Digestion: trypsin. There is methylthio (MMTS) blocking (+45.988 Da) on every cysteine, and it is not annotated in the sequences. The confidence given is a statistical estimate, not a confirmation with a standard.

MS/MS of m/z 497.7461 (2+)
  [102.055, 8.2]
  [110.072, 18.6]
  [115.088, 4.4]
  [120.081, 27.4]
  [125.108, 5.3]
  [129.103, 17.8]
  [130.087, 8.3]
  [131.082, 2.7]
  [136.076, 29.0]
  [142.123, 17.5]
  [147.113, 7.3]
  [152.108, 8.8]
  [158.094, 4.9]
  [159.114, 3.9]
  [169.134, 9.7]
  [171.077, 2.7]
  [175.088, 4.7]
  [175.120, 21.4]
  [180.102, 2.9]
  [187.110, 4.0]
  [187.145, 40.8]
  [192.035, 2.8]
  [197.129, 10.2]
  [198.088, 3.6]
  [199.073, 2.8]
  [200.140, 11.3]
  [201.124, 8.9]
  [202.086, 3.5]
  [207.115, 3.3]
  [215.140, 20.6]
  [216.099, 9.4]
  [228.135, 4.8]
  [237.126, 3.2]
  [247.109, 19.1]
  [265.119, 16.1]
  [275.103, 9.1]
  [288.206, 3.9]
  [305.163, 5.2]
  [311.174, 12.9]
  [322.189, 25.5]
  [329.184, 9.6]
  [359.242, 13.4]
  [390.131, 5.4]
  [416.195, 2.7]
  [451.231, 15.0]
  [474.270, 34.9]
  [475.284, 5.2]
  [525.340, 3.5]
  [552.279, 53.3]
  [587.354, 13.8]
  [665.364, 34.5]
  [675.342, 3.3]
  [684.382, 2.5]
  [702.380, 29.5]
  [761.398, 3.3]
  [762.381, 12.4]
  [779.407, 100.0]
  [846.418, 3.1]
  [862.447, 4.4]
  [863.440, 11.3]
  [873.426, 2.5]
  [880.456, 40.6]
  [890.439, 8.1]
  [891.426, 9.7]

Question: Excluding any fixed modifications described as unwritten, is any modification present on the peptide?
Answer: No, nothing to report.

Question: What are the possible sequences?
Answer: EYDIDALR [99%]

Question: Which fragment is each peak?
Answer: {"175.120": "y1 +R", "288.206": "y2 +L", "359.242": "y3 +A", "474.270": "y4 +D", "587.354": "y5 +I", "702.380": "y6 +D", "158.094": "y1-NH3", "275.103": "b2-H2O", "390.131": "b3-H2O", "102.055": "a1", "265.119": "a2", "136.076": "imm. Y"}